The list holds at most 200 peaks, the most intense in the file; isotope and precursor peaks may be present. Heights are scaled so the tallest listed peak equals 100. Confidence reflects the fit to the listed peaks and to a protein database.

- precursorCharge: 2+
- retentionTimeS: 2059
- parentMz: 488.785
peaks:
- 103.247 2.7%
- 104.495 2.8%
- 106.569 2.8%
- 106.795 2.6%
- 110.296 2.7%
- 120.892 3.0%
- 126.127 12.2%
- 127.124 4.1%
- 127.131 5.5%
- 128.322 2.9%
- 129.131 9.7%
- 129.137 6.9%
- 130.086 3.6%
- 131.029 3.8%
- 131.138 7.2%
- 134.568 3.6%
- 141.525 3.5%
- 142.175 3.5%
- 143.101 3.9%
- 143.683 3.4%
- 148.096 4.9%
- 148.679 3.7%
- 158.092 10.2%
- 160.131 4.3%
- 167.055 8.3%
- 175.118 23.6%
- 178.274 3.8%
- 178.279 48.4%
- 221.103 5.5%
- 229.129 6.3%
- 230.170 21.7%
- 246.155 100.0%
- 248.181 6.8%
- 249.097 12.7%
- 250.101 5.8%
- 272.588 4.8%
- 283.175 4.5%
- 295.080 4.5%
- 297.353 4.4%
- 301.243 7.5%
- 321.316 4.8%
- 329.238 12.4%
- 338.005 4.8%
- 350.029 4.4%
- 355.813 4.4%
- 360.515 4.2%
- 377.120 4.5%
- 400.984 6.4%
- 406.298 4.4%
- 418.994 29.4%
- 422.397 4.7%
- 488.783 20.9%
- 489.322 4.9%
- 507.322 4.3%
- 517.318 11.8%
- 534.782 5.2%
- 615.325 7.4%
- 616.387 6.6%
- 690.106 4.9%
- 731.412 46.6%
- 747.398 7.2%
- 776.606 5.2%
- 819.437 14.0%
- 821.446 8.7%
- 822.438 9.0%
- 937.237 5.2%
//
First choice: (tmt)-VSTVDAR, probability 95%
Mods: a TMT 6/10/11-plex tag on the N-terminus
Elemental formula: C38[13C]4H74N11[15N]O14
Theoretical neutral mass: 975.5552 Da
Matched intensity: 50%
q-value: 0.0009
Neutral mass: 975.555 Da
Peptide ends: one end was not made by the enzyme
Stretches of unproven order: S2-T3
Interpreted peaks:
y1	175.118
y2	246.155
b1	329.238
b3	517.318
b4	616.387
b5	731.412
y1-NH3	158.092
y2-NH3	229.129
a1	301.243
prec++	488.783
intact tag	230.170
reporter	126.127
reporter	127.124
reporter	127.131
reporter	129.131
reporter	129.137
reporter	131.138

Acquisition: Species listed for the study: Canis lupus familiaris and Angiostrongylus vasorum. Sample conditions: material: plasma (citrate); health: healthy; tmt channels: Angiostrongylus vasorum ESP-treated and PBS control, 5 dogs each; extract: post-polymer N-terminal peptides (TAILS). The digesting enzyme was trypsin. The spectra come from Orbitrap Fusion Lumos, and fragmentation was by HCD.